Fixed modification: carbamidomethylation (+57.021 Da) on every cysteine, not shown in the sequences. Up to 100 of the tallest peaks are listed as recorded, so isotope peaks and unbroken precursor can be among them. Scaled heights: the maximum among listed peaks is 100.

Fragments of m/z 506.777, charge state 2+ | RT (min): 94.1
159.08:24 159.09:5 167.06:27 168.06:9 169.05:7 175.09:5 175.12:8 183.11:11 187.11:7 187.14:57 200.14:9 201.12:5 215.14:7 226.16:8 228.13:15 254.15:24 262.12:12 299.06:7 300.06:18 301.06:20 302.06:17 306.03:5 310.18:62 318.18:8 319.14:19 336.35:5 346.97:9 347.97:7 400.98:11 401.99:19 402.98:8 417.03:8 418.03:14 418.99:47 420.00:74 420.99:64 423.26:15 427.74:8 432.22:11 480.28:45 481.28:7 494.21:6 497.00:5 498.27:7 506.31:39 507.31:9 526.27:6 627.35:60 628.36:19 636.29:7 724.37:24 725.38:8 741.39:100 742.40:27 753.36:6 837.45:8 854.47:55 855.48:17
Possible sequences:
1. GTLNFGLYK: 99%
Monoisotopic mass: 1011.5389 Da
Share of listed intensity explained: 56%
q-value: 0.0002
From protein: Uncharacterized protein aq_255 (aq_255, O66616)
Location: 64-72
Species: Aquifex aeolicus
Order taken from the database: G1-T2, Y8-K9
Labelled peaks:
  159.08 b2
  187.14 int(TL-28)
  200.14 int(LN-28)
  215.14 int(TL)
  228.13 int(LN)
  254.15 b3-18
  262.12 int(NF)
  310.18 y2
  318.18 int(FGL)
  319.14 int(NFG)
  423.26 y3
  427.74 y7^2
  432.22 int(LNFG)
  480.28 y4
  481.28 y4 M+1
  627.35 y5
  628.36 y5 M+1
  724.37 y6-17
  725.38 y6-17 M+1
  741.39 y6
  742.40 y6 M+1
  837.45 y7-17
  854.47 y7
  855.48 y7 M+1

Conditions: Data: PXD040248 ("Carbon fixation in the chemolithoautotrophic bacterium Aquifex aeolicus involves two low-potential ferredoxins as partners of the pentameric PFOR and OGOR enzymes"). Sample organism: Aquifex aeolicus. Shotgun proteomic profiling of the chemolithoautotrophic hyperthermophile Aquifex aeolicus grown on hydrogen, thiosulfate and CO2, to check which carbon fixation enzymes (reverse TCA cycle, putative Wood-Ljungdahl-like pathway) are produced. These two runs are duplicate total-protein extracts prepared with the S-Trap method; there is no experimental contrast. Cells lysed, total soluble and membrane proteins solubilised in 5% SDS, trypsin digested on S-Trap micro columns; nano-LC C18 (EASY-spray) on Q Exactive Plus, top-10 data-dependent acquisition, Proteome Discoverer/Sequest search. Proteolytic enzyme: trypsin. The technique used to fragment the peptides was HCD.